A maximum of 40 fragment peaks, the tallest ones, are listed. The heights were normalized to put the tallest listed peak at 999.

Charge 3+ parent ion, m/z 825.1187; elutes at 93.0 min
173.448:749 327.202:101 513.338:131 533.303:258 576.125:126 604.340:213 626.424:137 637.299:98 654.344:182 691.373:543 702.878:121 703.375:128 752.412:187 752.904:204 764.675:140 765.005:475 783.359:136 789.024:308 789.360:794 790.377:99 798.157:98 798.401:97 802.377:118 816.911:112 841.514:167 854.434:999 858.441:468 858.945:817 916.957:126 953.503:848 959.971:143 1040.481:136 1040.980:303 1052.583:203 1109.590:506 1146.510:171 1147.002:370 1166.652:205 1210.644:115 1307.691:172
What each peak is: 513.338 [b5] | 533.303 [y5] | 604.340 [y6] | 626.424 [b6] | 654.344 [y13++] | 691.373 [y7] | 702.878 [b14-NH3++] | 703.375 [b14-NH3++ M+1] | 752.412 [b15-NH3++] | 816.911 [y16++] | 841.514 [b8] | 854.434 [y8] | 858.441 [y17-H2O++] | 858.945 [y17-H2O++ M+1] | 953.503 [y9] | 1109.590 [y11] | 1166.652 [b11] | 1210.644 [y12] | 1307.691 [y13]
Putative IDs:
1. TKAVIINTPNNPTGVVYSAGTLSR, 99%
PTMs: none | Calculated mass: 2472.3336 Da | Explained intensity: 56% | Cleavages seen: 11 of 23 | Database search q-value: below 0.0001 | From protein: Aminotransferase (WMQ36_28745, A0ABV1DGS2) | Measured neutral mass: 2472.334 Da | Residues the ladder does not order: T1-I5, N7-T8, P9-N11, G14-V15, G20-R24

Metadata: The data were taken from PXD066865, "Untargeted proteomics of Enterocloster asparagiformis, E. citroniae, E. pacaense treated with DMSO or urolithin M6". Conditions of this sample: material: cell lysate; treatment: vehicle (DMSO); time: 4 h. Digested with trypsin. Instrument used: Orbitrap Fusion.